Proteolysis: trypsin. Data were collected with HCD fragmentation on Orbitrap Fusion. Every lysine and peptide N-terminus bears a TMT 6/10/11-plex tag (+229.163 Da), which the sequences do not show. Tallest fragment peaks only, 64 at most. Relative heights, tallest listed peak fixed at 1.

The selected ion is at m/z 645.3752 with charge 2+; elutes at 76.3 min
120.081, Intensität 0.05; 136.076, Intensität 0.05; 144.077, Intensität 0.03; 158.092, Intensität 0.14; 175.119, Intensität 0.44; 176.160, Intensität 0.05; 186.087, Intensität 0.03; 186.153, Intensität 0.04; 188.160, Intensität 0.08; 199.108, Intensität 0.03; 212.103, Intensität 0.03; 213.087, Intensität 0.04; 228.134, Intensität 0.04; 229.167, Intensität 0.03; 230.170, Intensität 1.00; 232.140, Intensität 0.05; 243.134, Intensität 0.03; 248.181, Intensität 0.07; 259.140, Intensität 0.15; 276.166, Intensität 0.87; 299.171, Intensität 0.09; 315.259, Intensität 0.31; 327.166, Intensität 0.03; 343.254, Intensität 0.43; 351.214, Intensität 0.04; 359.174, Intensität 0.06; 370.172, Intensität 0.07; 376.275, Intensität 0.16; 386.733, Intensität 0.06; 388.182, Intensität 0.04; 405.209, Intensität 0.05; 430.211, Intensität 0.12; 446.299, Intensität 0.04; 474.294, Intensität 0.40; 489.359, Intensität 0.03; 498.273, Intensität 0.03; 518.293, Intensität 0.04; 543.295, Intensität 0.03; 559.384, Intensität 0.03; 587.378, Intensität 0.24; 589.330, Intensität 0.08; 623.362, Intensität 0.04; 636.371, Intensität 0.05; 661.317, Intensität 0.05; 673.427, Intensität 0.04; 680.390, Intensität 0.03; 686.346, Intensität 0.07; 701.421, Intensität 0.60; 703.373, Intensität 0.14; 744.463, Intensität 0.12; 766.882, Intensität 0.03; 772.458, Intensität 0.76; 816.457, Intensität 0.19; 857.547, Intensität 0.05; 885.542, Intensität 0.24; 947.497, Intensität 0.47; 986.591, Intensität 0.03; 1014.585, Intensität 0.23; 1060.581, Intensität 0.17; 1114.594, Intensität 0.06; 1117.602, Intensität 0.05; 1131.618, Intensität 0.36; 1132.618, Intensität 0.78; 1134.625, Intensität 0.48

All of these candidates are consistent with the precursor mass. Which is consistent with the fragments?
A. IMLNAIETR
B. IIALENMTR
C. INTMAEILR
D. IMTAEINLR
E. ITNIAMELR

IMLNAIETR, listed as A. Matched b and y ions: 15 for A, 5 for B, 3 for C, 5 for D and 3 for E.

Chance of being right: 99%
Fragment matches:
175.119,y1
276.166,y2
405.209,y3
518.293,y4
589.330,y5
703.373,y6
816.457,y7
947.497,y8
343.254,b1
474.294,b2
587.378,b3
701.421,b4
772.458,b5
885.542,b6
1014.585,b7
158.092,y1-NH3
259.140,y2-NH3
388.182,y3-NH3
686.346,y6-NH3
315.259,a1
446.299,a2
559.384,a3
673.427,a4
744.463,a5
857.547,a6
986.591,a7
636.371,precursor-H2O++
186.087,int(NA)
228.134,int(LN)
243.134,int(IE)
299.171,int(LNA)
359.174,int(MLN)
430.211,int(MLNA)
230.170,intact tag